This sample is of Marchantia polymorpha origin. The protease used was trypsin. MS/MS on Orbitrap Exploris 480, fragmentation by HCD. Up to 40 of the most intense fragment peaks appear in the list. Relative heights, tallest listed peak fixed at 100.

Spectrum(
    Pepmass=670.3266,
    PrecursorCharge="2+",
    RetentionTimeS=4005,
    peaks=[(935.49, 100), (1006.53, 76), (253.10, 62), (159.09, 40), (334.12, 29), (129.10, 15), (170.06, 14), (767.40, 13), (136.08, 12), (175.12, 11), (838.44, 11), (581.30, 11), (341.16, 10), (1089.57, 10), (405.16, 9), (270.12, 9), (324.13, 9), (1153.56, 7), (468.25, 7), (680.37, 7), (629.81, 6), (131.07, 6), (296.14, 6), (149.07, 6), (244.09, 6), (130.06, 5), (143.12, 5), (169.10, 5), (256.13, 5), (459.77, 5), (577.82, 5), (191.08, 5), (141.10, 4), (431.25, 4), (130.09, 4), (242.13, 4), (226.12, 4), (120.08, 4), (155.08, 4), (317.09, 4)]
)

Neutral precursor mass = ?
1338.639 Da, obtained as 2 × (m/z − 1.00728).

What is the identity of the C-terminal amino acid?
Arginine (R)

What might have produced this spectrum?
WM[Oxidation]APASVYATAR (0.99)

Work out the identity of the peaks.
175.12 -> y1; 581.30 -> y5; 680.37 -> y6; 767.40 -> y7; 838.44 -> y8; 935.49 -> y9; 468.25 -> y9++; 1006.53 -> y10; 1153.56 -> y11; 334.12 -> b2; 405.16 -> b3; 1089.57 -> y11-CH4SO; 270.12 -> b2-CH4SO; 341.16 -> b3-CH4SO; 141.10 -> int. AP-CO; 169.10 -> int. AP; 256.13 -> int. PAS; 136.08 -> Imm-Y; 159.09 -> Imm-W

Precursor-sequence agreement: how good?
The computed m/z is 670.3268; the error is therefore -0.3 ppm.

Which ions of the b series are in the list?
b2 and b3.